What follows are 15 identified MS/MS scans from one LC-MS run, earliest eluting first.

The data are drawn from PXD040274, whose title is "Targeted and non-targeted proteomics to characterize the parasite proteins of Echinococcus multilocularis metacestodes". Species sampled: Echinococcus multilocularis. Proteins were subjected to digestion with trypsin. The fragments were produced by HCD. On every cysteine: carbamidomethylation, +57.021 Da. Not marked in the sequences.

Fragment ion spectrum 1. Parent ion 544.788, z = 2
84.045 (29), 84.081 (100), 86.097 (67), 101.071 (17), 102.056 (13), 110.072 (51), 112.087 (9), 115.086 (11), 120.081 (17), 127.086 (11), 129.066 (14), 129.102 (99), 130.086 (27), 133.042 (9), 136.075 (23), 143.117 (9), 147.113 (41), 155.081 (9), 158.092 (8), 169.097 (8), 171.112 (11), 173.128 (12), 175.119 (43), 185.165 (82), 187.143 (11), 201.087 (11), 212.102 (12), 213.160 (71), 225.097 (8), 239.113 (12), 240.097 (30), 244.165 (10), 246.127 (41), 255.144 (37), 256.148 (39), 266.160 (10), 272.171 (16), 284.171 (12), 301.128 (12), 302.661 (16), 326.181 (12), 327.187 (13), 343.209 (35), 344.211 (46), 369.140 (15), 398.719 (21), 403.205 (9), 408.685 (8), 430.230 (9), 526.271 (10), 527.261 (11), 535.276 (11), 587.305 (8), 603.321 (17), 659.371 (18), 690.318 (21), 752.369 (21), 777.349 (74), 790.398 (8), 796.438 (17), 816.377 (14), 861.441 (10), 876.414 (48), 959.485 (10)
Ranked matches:
  VLVSSAENNR (high)
Calculated monoisotopic mass: 1087.5622 Da
Bonds covered: 5 of 9
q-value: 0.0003
Source protein: Poly(A) polymerase (EmuJ_001190100, A0A068Y0Q0)
Protein positions: 354-363
Peaks accounted for:
- 84.045: imm E-H2O
- 86.097: imm L/I
- 102.056: imm E
- 112.087: imm R-NH3
- 158.092: y1-NH3
- 175.119: y1
- 185.165: a2
- 213.160: b2
- 403.205: y3
- 690.318: y6
- 777.349: y7
- 876.414: y8

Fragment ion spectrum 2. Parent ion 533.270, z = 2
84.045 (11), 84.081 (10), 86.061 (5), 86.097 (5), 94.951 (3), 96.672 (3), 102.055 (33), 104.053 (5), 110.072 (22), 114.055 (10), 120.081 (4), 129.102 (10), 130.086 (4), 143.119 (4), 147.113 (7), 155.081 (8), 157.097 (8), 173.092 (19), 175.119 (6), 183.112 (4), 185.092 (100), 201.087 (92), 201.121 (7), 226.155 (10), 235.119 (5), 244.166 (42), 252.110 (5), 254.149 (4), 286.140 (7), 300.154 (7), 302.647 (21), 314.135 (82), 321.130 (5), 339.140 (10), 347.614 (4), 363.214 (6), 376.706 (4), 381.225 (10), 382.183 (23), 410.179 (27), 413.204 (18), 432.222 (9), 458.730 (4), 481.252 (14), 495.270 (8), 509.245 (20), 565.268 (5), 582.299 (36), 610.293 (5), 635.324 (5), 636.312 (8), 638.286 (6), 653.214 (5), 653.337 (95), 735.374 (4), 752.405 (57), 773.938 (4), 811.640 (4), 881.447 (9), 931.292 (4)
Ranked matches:
  (ac)-AAEVASNHPK (high)
Calculated monoisotopic mass: 1064.5251 Da
Bonds covered: 9 of 9
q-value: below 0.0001
Source protein: 26S proteasome non-ATPase regulatory subunit 2 (EmuJ_000223600, A0A087W1P8)
Protein positions: 2-11
Peaks accounted for:
- 84.045: imm E-H2O
- 84.081: imm K-NH3
- 86.061: a1
- 102.055: imm E
- 110.072: imm H
- 114.055: b1
- 129.102: y1-H2O
- 130.086: y1-NH3
- 147.113: y1
- 157.097: a2
- 173.092: AE-CO internal
- 185.092: b2
- 201.087: AE internal
- 226.155: y2-H2O
- 235.119: HP internal
- 244.166: y2
- 252.110: NH internal
- 286.140: a3
- 300.154: AEV internal
- 314.135: b3
- 321.130: SNH-H2O internal
- 339.140: SNH internal
- 363.214: y3-H2O
- 376.706: y7^2
- 381.225: y3
- 410.179: ASNH internal
- 413.204: b4
- 432.222: y8-H2O^2
- 495.270: y4
- 565.268: y5-NH3
- 582.299: y5
- 635.324: y6-H2O
- 636.312: y6-NH3
- 653.337: y6
- 735.374: y7-NH3
- 752.405: y7
- 881.447: y8

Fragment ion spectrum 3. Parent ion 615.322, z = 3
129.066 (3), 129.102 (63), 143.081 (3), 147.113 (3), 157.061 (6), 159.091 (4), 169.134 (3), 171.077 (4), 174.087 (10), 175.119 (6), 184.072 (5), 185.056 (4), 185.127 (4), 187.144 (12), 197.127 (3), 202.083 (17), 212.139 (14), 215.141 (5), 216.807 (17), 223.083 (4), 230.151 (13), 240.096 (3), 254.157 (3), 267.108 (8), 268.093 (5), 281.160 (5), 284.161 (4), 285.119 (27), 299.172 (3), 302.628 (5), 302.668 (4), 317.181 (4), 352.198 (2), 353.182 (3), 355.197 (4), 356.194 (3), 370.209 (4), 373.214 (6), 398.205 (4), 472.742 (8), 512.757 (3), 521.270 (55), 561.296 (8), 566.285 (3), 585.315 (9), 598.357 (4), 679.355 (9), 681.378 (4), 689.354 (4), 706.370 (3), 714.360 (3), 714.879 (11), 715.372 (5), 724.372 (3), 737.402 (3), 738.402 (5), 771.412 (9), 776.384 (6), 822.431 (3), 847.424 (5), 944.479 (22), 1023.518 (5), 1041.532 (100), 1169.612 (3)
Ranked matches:
  NSTLASTKPPASQSTPTR (high)
Calculated monoisotopic mass: 1842.9436 Da
Bonds covered: 13 of 17
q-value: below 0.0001
Source protein: Microtubule associated protein 1S (EmuJ_000346700, A0A068XZZ3)
Protein positions: 521-538
Peaks accounted for:
- 174.087: a2
- 175.119: y1
- 184.072: b2-H2O
- 185.056: b2-NH3
- 185.127: LA internal
- 187.144: TL-CO internal
- 197.127: TL-H2O internal
- 202.083: b2
- 212.139: TK-H2O internal
- 215.141: TL internal
- 230.151: TK internal
- 285.119: b3-H2O
- 299.172: STK-H2O internal
- 317.181: STK internal
- 353.182: PPAS internal
- 356.194: y3-NH3
- 373.214: y3
- 398.205: b4-H2O
- 472.742: y9^2
- 512.757: y10-NH3^2
- 521.270: y10^2
- 561.296: y5
- 585.315: y11^2
- 679.355: y13^2
- 689.354: y6
- 706.370: y14-NH3^2
- 714.879: y14^2
- 771.412: y15^2
- 776.384: y7
- 847.424: y8
- 944.479: y9
- 1023.518: y10-H2O
- 1041.532: y10
- 1169.612: y11

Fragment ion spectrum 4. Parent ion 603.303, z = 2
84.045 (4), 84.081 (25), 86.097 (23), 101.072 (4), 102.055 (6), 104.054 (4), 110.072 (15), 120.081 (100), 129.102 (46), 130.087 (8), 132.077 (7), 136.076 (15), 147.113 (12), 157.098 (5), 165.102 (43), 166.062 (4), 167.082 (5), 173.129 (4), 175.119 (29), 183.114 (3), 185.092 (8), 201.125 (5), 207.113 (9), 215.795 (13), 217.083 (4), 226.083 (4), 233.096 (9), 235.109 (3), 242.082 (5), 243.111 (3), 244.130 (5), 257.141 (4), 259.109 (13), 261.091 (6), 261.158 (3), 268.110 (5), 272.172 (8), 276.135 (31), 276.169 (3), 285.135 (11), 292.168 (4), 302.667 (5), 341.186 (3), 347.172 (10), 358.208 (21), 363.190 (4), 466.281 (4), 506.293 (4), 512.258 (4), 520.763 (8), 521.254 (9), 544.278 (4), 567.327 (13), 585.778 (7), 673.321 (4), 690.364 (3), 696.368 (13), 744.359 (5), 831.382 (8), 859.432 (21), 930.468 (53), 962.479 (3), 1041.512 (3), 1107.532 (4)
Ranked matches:
  FQAYETYKR (high)
Calculated monoisotopic mass: 1204.5877 Da
Bonds covered: 6 of 8
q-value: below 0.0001
Source protein: Calcium binding mitochondrial carrier protein (EmuJ_001045600, A0A068YDT2)
Protein positions: 258-266
Peaks accounted for:
- 84.045: imm E-H2O
- 84.081: imm K-NH3
- 101.072: imm Q
- 102.055: imm E
- 120.081: imm F
- 136.076: imm Y
- 175.119: y1
- 207.113: AY-CO internal
- 235.109: AY internal
- 259.109: b2-NH3
- 276.135: b2
- 292.168: YK internal
- 347.172: b3
- 466.281: y3
- 520.763: y8-H2O^2
- 521.254: y8-NH3^2
- 567.327: y4
- 696.368: y5
- 859.432: y6
- 930.468: y7

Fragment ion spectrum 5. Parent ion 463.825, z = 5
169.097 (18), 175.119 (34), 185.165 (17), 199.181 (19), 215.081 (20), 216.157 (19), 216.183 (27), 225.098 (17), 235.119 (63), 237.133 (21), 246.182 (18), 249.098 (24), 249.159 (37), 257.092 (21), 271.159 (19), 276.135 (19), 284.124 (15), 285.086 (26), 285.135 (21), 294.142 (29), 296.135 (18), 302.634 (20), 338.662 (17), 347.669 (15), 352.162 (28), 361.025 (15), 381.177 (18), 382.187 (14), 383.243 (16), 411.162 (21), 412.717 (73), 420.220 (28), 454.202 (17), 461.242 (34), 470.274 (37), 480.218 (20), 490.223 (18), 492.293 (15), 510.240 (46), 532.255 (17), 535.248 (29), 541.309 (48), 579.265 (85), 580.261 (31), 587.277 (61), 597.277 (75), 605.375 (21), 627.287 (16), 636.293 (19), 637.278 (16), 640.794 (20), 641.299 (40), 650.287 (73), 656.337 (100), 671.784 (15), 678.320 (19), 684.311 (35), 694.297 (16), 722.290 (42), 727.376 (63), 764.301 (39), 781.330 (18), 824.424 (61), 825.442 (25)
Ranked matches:
  NGFQHVDPHFQSPPADASHVK (fairly high)
Calculated monoisotopic mass: 2314.0879 Da
Bonds covered: 8 of 20
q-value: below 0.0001
Source protein: Aconitate hydratase, mitochondrial (EmuJ_000158800, A0A087VZY6)
Protein positions: 533-553
Peaks accounted for:
- 246.182: y2
- 271.159: y5^2
- 284.124: b5-NH3^2
- 296.135: ASH internal
- 352.162: HVD internal
- 381.177: PPAD internal
- 382.187: PHF internal
- 383.243: y3
- 411.162: DASH internal
- 412.717: y8^2
- 461.242: y9^2
- 470.274: y4
- 480.218: QHVD internal
- 541.309: y5
- 597.277: PHFQS internal
- 656.337: y6
- 727.376: y7
- 781.330: b7-NH3
- 824.424: y8

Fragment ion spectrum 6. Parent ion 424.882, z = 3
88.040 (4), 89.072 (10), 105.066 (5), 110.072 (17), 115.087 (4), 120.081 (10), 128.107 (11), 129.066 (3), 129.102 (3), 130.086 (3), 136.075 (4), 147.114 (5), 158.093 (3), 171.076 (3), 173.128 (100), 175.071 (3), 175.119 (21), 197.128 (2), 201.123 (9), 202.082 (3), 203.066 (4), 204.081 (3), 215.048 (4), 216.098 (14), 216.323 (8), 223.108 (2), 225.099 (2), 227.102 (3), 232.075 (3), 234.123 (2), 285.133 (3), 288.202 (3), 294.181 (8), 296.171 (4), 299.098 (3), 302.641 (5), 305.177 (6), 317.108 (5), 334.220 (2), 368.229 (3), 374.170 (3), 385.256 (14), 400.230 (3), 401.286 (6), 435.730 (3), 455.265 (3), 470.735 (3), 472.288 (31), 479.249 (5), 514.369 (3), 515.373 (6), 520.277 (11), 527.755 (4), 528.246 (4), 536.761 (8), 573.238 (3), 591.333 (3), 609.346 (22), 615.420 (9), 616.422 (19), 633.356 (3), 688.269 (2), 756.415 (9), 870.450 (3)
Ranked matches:
  SIDSNFHSPIR (high)
Calculated monoisotopic mass: 1271.6258 Da
Bonds covered: 9 of 10
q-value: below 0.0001
Source protein: Fatty acid amide hydrolase 1 (EmuJ_000743700, A0A068YC55)
Protein positions: 133-143
Peaks accounted for:
- 88.040: imm D
- 110.072: imm H
- 120.081: imm F
- 158.093: y1-NH3
- 173.128: a2
- 175.071: DS-CO internal
- 175.119: y1
- 201.123: b2
- 202.082: SN internal
- 203.066: DS internal
- 225.099: HS internal
- 285.133: FH internal
- 288.202: y2
- 296.171: y5-H2O^2
- 299.098: DSN-H2O internal
- 305.177: y5^2
- 317.108: DSN internal
- 368.229: y3-NH3
- 385.256: y3
- 435.730: y7^2
- 455.265: y4-NH3
- 470.735: y8-NH3^2
- 472.288: y4
- 479.249: y8^2
- 527.755: y9-H2O^2
- 528.246: y9-NH3^2
- 536.761: y9^2
- 591.333: y5-H2O
- 609.346: y5
- 756.415: y6
- 870.450: y7

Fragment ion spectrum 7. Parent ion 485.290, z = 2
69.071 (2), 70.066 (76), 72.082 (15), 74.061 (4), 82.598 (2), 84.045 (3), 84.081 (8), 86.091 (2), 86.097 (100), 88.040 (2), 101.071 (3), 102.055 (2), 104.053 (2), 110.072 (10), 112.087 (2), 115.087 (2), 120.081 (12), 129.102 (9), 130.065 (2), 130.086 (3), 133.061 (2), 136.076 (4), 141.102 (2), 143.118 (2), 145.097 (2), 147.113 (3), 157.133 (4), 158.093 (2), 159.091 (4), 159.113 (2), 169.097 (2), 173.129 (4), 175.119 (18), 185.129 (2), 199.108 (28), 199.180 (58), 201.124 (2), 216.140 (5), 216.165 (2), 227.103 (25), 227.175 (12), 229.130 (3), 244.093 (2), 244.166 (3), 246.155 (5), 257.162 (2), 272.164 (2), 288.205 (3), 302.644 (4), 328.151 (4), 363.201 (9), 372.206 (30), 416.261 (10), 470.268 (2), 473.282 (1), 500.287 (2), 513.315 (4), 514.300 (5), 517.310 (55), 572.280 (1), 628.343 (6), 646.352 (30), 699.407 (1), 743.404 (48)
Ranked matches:
  LIPETGLAR (high)
Calculated monoisotopic mass: 968.5655 Da
Bonds covered: 6 of 8
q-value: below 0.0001
Source protein: 2-oxoglutarate dehydrogenase, mitochondrial (EmuJ_000429700, A0A068XXW5)
Protein positions: 860-868
Peaks accounted for:
- 70.066: imm P
- 74.061: imm T
- 84.045: imm E-H2O
- 86.097: imm L/I
- 102.055: imm E
- 112.087: imm R-NH3
- 157.133: LA-CO internal
- 158.093: y1-NH3
- 175.119: y1
- 185.129: LA internal
- 199.108: PE-CO internal
- 199.180: a2
- 227.103: PE internal
- 227.175: b2
- 229.130: y2-NH3
- 246.155: y2
- 328.151: PET internal
- 363.201: y7-H2O^2
- 372.206: y7^2
- 416.261: y4
- 500.287: y5-NH3
- 517.310: y5
- 628.343: y6-H2O
- 646.352: y6
- 743.404: y7

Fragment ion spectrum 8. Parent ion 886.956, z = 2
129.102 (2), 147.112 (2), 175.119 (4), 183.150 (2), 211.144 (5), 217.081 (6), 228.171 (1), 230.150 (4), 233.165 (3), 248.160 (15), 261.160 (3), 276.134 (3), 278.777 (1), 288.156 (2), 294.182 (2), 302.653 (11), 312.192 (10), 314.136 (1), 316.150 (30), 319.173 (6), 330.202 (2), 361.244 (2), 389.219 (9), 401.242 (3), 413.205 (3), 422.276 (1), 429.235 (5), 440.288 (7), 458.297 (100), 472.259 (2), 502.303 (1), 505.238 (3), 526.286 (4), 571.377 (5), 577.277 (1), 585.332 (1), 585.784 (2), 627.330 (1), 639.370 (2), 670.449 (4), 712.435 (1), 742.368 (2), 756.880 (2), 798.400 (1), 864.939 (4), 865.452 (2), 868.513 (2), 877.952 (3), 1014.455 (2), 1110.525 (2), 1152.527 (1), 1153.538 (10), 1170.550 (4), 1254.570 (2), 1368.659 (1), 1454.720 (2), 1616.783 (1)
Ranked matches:
  IFQLTPGNSPGRGESGR (fairly high)
Calculated monoisotopic mass: 1771.8965 Da
Bonds covered: 7 of 16
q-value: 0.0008
Source protein: Expressed conserved protein (EmuJ_000756700, A0A068YCT4)
Protein positions: 330-346
Peaks accounted for:
- 175.119: y1
- 233.165: a2
- 261.160: b2
- 319.173: y3
- 389.219: b3
- 502.303: b4
- 505.238: y5
- 577.277: y12-NH3^2
- 585.784: y12^2
- 756.880: y15^2
- 877.952: prec-H2O^2
- 1153.538: y12-NH3

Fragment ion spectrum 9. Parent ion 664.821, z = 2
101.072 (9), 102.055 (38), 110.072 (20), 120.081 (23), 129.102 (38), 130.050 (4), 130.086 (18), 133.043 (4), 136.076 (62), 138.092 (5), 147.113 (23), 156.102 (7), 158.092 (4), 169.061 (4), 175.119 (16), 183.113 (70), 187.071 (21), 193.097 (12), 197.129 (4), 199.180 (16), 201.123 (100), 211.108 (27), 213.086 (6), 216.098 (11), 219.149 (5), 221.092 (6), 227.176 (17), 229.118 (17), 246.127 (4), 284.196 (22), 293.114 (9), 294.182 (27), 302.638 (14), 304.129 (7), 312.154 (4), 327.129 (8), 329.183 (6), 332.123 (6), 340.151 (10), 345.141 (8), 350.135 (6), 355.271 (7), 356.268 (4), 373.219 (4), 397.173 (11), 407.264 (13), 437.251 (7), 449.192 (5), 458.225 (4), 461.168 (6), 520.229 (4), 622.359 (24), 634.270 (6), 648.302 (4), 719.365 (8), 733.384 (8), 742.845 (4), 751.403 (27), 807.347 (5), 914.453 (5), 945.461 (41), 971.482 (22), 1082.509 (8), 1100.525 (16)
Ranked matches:
  EVEGYESQLFK (high)
Calculated monoisotopic mass: 1327.6296 Da
Bonds covered: 8 of 10
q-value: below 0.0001
Peaks accounted for:
- 101.072: imm Q
- 102.055: a1
- 120.081: imm F
- 129.102: y1-H2O
- 130.086: y1-NH3
- 136.076: imm Y
- 147.113: y1
- 169.061: EG-H2O internal
- 187.071: EG internal
- 193.097: GY-CO internal
- 201.123: a2
- 211.108: b2-H2O
- 216.098: SQ internal
- 221.092: GY internal
- 229.118: b2
- 293.114: YE internal
- 294.182: y2
- 327.129: ESQ-H2O internal
- 329.183: SQL internal
- 332.123: EGY-H2O internal
- 340.151: b3-H2O
- 345.141: ESQ internal
- 350.135: EGY internal
- 397.173: b4-H2O
- 407.264: y3
- 458.225: ESQL internal
- 622.359: y5
- 733.384: y6-H2O
- 751.403: y6
- 914.453: y7
- 971.482: y8
- 1082.509: y9-H2O
- 1100.525: y9

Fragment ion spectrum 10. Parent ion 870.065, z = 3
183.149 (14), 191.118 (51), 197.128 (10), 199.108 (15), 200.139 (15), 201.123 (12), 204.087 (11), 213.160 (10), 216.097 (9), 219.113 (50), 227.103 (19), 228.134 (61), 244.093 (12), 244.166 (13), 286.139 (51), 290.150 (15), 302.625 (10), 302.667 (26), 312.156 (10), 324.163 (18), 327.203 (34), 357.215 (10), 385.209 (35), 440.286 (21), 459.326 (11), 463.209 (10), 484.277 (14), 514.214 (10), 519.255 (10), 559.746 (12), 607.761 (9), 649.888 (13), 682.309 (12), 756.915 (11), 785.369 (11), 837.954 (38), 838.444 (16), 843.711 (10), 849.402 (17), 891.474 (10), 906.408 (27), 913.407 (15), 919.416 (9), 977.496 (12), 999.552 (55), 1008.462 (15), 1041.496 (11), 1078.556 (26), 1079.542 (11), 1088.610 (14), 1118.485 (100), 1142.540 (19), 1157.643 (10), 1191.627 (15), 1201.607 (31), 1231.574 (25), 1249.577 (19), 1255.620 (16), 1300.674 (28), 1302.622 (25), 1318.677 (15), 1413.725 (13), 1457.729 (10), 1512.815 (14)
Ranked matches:
  AFASSEPVDSDSLALPDSHYTENR (fairly high)
Calculated monoisotopic mass: 2607.1725 Da
Bonds covered: 9 of 23
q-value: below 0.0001
Source protein: E3 ubiquitin protein ligase UBR4 (EmuJ_000540200, A0A068Y4K8)
Protein positions: 1358-1381
Peaks accounted for:
- 191.118: a2
- 219.113: b2
- 290.150: b3
- 312.156: PVD internal
- 514.214: PVDSD internal
- 519.255: y4
- 559.746: y9^2
- 682.309: y5
- 906.408: y7
- 1008.462: y18^2
- 1118.485: y9
- 1231.574: y10
- 1302.622: y11
Probable co-eluting peptide: VGEVVITKDDTLFM(ox)R, 2+, precursor 869.96. Ions: b3 286.139, b4 385.209, b5 484.277, y7 913.407, y8 1041.496

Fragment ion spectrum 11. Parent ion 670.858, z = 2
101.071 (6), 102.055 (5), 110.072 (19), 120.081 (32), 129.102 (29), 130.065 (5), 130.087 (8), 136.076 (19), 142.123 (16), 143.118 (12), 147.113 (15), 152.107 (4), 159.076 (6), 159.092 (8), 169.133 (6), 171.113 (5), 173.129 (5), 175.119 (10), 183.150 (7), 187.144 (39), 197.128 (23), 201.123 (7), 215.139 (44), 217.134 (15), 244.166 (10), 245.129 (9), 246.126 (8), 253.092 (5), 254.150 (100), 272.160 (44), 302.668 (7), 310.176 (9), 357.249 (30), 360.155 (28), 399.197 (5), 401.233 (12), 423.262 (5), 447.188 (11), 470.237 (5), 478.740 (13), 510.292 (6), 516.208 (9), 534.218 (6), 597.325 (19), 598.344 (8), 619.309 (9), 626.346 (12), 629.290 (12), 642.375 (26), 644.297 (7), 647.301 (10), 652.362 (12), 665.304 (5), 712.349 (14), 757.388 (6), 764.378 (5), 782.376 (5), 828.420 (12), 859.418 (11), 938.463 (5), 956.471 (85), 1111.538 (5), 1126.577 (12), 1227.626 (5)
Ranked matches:
  ITGLPFDSSLYK (high)
Calculated monoisotopic mass: 1339.7024 Da
Bonds covered: 11 of 11
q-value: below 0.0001
Peaks accounted for:
- 120.081: imm F
- 129.102: y1-H2O
- 130.087: y1-NH3
- 136.076: imm Y
- 143.118: GL-CO internal
- 147.113: y1
- 159.076: TG internal
- 171.113: GL internal
- 173.129: SL-CO internal
- 187.144: a2
- 197.128: b2-H2O
- 201.123: SL internal
- 215.139: b2
- 217.134: PF-CO internal
- 244.166: a3
- 245.129: PF internal
- 254.150: b3-H2O
- 272.160: b3
- 310.176: y2
- 360.155: PFD internal
- 423.262: y3
- 447.188: PFDS internal
- 478.740: y8^2
- 510.292: y4
- 534.218: PFDSS internal
- 597.325: y5
- 647.301: PFDSSL internal
- 712.349: y6
- 859.418: y7
- 938.463: y8-H2O
- 956.471: y8
- 1126.577: y10
- 1227.626: y11

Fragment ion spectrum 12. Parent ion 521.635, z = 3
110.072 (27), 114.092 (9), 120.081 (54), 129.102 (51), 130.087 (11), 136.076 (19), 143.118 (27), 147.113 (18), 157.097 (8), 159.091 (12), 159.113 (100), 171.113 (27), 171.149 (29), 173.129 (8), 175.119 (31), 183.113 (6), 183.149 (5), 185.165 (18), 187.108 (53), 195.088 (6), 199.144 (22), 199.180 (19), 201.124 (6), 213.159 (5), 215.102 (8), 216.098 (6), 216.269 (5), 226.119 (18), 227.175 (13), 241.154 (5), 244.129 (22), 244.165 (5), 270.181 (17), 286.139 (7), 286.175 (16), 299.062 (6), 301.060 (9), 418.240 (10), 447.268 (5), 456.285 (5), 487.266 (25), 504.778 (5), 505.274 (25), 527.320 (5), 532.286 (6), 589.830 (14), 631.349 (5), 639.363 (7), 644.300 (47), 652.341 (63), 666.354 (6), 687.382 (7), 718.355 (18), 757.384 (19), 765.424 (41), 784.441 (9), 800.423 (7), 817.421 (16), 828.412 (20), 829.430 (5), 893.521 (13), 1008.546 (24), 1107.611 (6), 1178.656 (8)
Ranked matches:
  SVVVAVDKIFSGSVR (high)
Calculated monoisotopic mass: 1561.8828 Da
Bonds covered: 11 of 14
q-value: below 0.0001
Source protein: Brefeldin A inhibited guanine (EmuJ_000708200, A0A068Y4W7)
Protein positions: 1204-1218
Peaks accounted for:
- 120.081: imm F
- 143.118: VA-CO internal
- 159.113: a2
- 171.113: VA internal
- 171.149: VV-CO internal
- 175.119: y1
- 187.108: b2
- 199.144: VV internal
- 215.102: VD internal
- 244.129: DK internal
- 270.181: VVA internal
- 286.139: AVD internal
- 286.175: b3
- 418.240: y4
- 447.268: y8^2
- 456.285: b5
- 487.266: y5-H2O
- 504.778: y9^2
- 505.274: y5
- 589.830: y11^2
- 639.363: y12^2
- 652.341: y6
- 765.424: y7
- 893.521: y8
- 1008.546: y9
- 1107.611: y10
- 1178.656: y11

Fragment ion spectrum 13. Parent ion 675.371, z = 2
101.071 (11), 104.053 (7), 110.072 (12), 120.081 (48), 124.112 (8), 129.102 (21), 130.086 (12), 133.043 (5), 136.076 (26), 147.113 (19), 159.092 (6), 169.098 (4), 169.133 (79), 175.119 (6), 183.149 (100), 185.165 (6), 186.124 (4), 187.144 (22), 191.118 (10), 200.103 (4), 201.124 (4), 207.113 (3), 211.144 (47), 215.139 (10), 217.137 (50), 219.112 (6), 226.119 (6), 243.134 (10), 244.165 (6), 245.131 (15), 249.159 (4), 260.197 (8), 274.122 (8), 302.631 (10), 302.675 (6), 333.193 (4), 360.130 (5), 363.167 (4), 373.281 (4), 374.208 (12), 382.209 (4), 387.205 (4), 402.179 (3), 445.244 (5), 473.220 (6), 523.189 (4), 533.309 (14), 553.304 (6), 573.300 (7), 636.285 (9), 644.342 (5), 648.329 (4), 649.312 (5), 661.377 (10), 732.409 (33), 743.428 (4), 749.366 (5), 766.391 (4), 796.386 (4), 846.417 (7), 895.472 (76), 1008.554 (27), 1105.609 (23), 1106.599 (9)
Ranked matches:
  LMPLYAQCLIK (high)
Calculated monoisotopic mass: 1348.7247 Da
Bonds covered: 9 of 10
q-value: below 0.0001
Source protein: Protein transport protein sec24c (EmuJ_001144800, A0A068YNR7)
Protein positions: 808-818
Peaks accounted for:
- 101.071: imm Q
- 104.053: imm M
- 129.102: y1-H2O
- 130.086: y1-NH3
- 133.043: imm C(cam)
- 136.076: imm Y
- 147.113: y1
- 217.137: a2
- 245.131: b2
- 260.197: y2
- 363.167: YAQ internal
- 373.281: y3
- 374.208: PLY internal
- 387.205: CLI internal
- 402.179: QCL internal
- 445.244: PLYA internal
- 473.220: AQCL internal
- 533.309: y4
- 553.304: y9^2
- 573.300: PLYAQ internal
- 644.342: y5-NH3
- 661.377: y5
- 732.409: y6
- 895.472: y7
- 1008.554: y8
- 1105.609: y9

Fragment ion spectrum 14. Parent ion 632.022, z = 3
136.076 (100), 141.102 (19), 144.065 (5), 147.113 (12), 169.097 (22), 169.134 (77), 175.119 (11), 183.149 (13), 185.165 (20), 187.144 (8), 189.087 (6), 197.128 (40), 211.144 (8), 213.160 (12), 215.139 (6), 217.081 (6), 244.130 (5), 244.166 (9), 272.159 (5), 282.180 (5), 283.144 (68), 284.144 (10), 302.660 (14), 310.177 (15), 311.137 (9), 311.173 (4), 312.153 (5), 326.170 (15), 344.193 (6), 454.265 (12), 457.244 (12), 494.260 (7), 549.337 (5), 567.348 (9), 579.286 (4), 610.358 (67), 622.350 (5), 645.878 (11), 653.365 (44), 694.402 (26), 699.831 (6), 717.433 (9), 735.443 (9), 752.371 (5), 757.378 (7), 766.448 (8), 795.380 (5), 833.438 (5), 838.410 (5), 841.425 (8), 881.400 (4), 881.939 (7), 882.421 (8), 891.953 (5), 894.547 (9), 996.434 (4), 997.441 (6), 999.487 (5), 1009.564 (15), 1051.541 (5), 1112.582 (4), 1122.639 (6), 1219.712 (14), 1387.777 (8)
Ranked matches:
  FYPVPAPLDKIPVFYK (high)
Calculated monoisotopic mass: 1893.0440 Da
Bonds covered: 12 of 15
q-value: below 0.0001
Source protein: Lysosomal alpha glucosidase (EmuJ_000141000, A0A077RD32)
Protein positions: 752-767
Peaks accounted for:
- 136.076: imm Y
- 141.102: PA-CO internal
- 147.113: y1
- 169.097: PA internal
- 169.134: PV-CO internal
- 183.149: PL-CO internal
- 197.128: PV internal
- 211.144: PL internal
- 244.130: DK internal
- 282.180: APL internal
- 283.144: a2
- 310.177: y2
- 311.137: b2
- 326.170: PLD internal
- 454.265: PLDK internal
- 457.244: y3
- 494.260: PAPLD internal
- 567.348: PLDKI internal
- 610.358: y10^2
- 645.878: y11^2
- 653.365: y5
- 694.402: y12^2
- 766.448: y6
- 894.547: y7
- 1009.564: y8
- 1122.639: y9
- 1219.712: y10
- 1387.777: y12

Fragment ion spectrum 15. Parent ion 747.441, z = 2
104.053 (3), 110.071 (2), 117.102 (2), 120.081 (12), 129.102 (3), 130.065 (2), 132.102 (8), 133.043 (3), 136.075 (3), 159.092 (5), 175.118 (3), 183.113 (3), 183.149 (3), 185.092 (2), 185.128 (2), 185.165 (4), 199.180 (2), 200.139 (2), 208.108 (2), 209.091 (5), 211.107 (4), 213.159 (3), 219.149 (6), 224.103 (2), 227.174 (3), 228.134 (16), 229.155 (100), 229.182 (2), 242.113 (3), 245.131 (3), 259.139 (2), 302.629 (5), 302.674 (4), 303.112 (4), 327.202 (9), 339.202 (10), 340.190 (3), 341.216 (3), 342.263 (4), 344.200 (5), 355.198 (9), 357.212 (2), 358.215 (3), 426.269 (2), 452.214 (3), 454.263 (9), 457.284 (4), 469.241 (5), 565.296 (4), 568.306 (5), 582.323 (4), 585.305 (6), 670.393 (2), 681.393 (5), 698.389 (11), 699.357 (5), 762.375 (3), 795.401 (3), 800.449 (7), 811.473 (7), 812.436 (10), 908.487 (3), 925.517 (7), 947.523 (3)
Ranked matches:
  INPSGIVMLIVQPL (high)
Calculated monoisotopic mass: 1492.8687 Da
Bonds covered: 9 of 13
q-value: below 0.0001
Source protein: Alpha-galactosidase (EmuJ_000340500, A0A068Y1K3)
Protein positions: 415-428
Peaks accounted for:
- 104.053: imm M
- 132.102: y1
- 185.092: PS internal
- 185.165: IV-CO internal
- 199.180: LI-CO internal
- 200.139: a2
- 211.107: b2-NH3
- 213.159: IV internal
- 224.103: PSG-H2O internal
- 227.174: LI internal
- 228.134: b2
- 229.155: y2
- 242.113: PSG internal
- 245.131: ML internal
- 339.202: y3-H2O
- 340.190: y3-NH3
- 341.216: IVQ internal
- 344.200: IVM internal
- 355.198: PSGI internal
- 357.212: y3
- 358.215: MLI internal
- 452.214: b5-NH3
- 454.263: PSGIV internal
- 457.284: IVML internal
- 469.241: b5
- 565.296: b6-NH3
- 582.323: b6
- 585.305: PSGIVM internal
- 681.393: b7
- 795.401: b8-NH3
- 812.436: b8
- 908.487: b9-NH3
- 925.517: b9